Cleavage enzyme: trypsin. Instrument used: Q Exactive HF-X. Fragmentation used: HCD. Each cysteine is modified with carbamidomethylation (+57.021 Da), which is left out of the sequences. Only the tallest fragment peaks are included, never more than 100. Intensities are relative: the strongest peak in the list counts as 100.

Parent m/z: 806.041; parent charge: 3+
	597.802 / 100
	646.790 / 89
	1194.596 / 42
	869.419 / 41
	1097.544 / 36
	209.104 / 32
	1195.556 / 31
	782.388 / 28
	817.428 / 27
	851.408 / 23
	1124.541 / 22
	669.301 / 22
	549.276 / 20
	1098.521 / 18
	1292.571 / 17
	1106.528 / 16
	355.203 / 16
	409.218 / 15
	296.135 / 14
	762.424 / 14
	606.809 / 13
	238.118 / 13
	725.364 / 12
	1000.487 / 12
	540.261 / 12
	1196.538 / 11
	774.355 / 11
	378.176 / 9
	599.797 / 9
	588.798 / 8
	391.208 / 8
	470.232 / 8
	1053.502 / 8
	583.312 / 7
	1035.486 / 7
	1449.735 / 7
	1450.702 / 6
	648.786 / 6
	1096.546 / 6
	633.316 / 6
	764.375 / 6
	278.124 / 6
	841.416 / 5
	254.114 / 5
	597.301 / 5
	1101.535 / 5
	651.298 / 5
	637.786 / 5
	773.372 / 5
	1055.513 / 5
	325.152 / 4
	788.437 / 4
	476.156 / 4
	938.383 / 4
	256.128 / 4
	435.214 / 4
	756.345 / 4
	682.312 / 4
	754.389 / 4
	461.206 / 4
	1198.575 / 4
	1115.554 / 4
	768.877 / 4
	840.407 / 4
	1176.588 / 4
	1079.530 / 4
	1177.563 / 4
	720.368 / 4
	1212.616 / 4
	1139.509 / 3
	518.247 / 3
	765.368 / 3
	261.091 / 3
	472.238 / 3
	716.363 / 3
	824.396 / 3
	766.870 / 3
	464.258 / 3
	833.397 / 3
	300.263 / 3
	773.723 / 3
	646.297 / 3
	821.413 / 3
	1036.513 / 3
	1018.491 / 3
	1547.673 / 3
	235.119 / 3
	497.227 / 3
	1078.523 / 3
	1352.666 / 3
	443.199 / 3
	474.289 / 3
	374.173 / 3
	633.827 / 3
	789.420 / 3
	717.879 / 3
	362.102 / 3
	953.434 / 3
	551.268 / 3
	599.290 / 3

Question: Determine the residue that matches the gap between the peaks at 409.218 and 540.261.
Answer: Peak-to-peak difference 131.043; matches methionine (M), residue mass 131.040.

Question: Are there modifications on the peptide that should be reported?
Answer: Yes, report phosphorylation on S16 and a heavy SILAC label on R23.

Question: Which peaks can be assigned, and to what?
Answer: 355.20: y3 +SSR[Label:13C(6)], 470.23: y4 +D, 583.31: y5 +L, 720.37: y6 +H, 817.43: y7 +P, 1292.57: y12, 646.79: y12++, 682.31: y13++ +A, 774.36: y15++ +PS, 209.10: b2 +AH, 296.14: b3 +S, 409.22: b4 +L, 540.26: b5 +M, 669.30: b6 +E, 782.39: b7 +L, 869.42: b8 +S, 435.21: b8++, 1053.50: b10 +PS, 1124.54: b11 +A, 472.24: y9-H3PO4++, 1000.49: y10-H3PO4, 1097.54: y11-H3PO4, 549.28: y11-H3PO4++, 1194.60: y12-H3PO4, 597.80: y12-H3PO4++, 637.79: y12-H2O++, 633.32: y13-H3PO4++, 1352.67: y14-H3PO4, 1449.74: y15-H3PO4, 725.36: y15-H3PO4++, 768.88: y16-H3PO4++, 1055.51: y21-H3PO4++, 278.12: b3-H2O, 391.21: b4-H2O, 651.30: b6-H2O, 764.38: b7-H2O, 851.41: b8-H2O, 1035.49: b10-H2O, 518.25: b10-H2O++, 1106.53: b11-H2O, 754.39: a7, 1096.55: a11, 773.37: p-H3PO4+++, 235.12: internal PH, 238.12: internal PSA-H2O, 256.13: internal PSA, 261.09: internal ME, 374.17: internal LME, 461.21: internal SLME, 476.16: internal PPGGS[Phospho]

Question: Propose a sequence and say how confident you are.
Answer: AHSLMELSPSAPPGGS[Phospho]PHLDSSR[Label:13C(6)] (0.99)

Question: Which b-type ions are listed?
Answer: b2, b3, b4, b5, b6, b7, b8, b10 and b11.